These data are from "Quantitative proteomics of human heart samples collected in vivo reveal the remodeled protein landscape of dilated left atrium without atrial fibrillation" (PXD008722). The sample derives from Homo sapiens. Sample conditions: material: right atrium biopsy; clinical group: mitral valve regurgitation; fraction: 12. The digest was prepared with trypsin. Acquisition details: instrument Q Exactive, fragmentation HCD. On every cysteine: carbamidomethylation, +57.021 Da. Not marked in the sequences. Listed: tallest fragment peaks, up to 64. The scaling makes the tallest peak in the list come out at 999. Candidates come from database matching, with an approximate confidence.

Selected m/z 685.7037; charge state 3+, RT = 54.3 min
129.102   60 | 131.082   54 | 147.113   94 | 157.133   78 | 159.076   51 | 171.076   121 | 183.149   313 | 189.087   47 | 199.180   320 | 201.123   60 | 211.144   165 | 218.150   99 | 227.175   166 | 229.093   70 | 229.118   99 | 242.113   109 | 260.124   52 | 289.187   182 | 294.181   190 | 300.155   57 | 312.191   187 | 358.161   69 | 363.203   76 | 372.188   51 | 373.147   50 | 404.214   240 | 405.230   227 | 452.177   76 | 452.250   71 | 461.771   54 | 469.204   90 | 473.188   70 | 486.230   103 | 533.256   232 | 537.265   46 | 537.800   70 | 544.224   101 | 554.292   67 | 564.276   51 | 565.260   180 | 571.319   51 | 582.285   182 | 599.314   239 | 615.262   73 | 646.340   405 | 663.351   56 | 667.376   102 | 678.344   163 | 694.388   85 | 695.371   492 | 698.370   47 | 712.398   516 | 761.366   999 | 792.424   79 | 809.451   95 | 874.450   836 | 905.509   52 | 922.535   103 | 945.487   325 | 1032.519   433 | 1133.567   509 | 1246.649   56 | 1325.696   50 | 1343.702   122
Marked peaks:
mz,ion
147.113,y1
218.150,y2
289.187,y3
404.214,y4
533.256,y5
646.340,y6
761.366,y7
874.450,y8
945.487,y9
1032.519,y10
1133.567,y11
1246.649,y12
1343.702,y13
227.175,b2
599.314,b6
712.398,b7
809.451,b8
922.535,b9
129.102,y1-H2O
201.123,y2-NH3
1325.696,y13-H2O
663.351,y13-H2O^2
582.285,b6-NH3
694.388,b7-H2O
695.371,b7-NH3
792.424,b8-NH3
905.509,b9-NH3
199.180,a2
571.319,a6
131.082,SA-CO internal
159.076,SA internal
171.076,TS-H2O internal
183.149,LP-CO internal
189.087,TS internal
211.144,LP internal
229.093,NN internal
229.118,ID internal
242.113,TSA-H2O internal
260.124,TSA internal
294.181,PIT-H2O internal
300.155,AID internal
312.191,PIT internal
358.161,DLE internal
372.188,NSGL internal
373.147,NNSG internal
473.188,DLED internal
Interpretation: ILNNSGLPITSAIDLEDAAK
Confidence in the match: 99%
Close rivals: none
Molecular formula: C89H151N23O32
Monoisotopic mass: 2054.0895 Da
Protein match: Succinate--CoA ligase [GDP-forming] subunit beta, mitochondrial (SUCLG2, Q96I99)
Taxon: Homo sapiens
Neutral mass: 2054.089 Da
Order not fixed by the main ion series: N3-G6